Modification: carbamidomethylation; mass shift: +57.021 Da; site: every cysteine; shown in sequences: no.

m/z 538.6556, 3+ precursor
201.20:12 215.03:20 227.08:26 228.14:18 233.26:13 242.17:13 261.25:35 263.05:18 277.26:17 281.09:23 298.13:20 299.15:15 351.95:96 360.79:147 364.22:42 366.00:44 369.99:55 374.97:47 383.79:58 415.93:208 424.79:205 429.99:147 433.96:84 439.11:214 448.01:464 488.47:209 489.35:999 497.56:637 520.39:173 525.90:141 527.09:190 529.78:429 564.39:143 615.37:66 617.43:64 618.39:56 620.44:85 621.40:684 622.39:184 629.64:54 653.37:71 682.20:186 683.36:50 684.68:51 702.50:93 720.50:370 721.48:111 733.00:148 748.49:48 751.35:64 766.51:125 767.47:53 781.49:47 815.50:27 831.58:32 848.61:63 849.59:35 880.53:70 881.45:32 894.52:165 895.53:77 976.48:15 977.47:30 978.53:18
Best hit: ITHLSTLQVGSLNVK[Label:2H(4)], probability 0.99
Modified residues: a SILAC label on K15
Calculated monoisotopic mass: 1612.9450 Da
Matched intensity: 54%
Bonds covered: 6 of 14
From protein: Hydroxyacylglutathione hydrolase, mitochondrial (HAGH, Q16775)
Location: 137-151
Taxon: Homo sapiens
Order not shown by the fragments: I1-T6, S11-L12, N13-K15
Assignments:
201.20 12 ?
215.03 20 ?
227.08 26 ?
228.14 18 ?
233.26 13 ?
242.17 13 ?
261.25 35 ?
263.05 18 ?
277.26 17 ?
281.09 23 ?
298.13 20 ?
299.15 15 ?
351.95 96 y7-H2O++
360.79 147 y7++
364.22 42 y3
366.00 44 ?
369.99 55 ?
374.97 47 ?
383.79 58 b7++
415.93 208 y8-H2O++
424.79 205 y8++
429.99 147 ?
433.96 84 ?
439.11 214 ?
448.01 464 b8++
488.47 209 b9-H2O++
489.35 999 ?
497.56 637 b9++
520.39 173 ?
525.90 141 b10++
527.09 190 ?
529.78 429 ?
564.39 143 y5
615.37 66 ?
617.43 64 ?
618.39 56 ?
620.44 85 ?
621.40 684 y6
622.39 184 y6 M+1
629.64 54 ?
653.37 71 b6
682.20 186 ?
683.36 50 ?
684.68 51 ?
702.50 93 y7-H2O
720.50 370 y7
721.48 111 y7 M+1
733.00 148 ?
748.49 48 b7-H2O
751.35 64 ?
766.51 125 b7
767.47 53 b7 M+1
781.49 47 ?
815.50 27 ?
831.58 32 ?
848.61 63 y8
849.59 35 y8 M+1
880.53 70 ?
881.45 32 ?
894.52 165 b8
895.53 77 b8 M+1
976.48 15 ?
977.47 30 ?
978.53 18 ?

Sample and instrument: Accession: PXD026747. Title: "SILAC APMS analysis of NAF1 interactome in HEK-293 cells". The sample under study is from Homo sapiens. Sample details: strain: Flp-In T-REx 293; material: cells; time: 3 h induction. The proteins were cleaved with trypsin. The instrument was LTQ Orbitrap Elite. The fragment scans are low resolution (about ±0.5 m/z).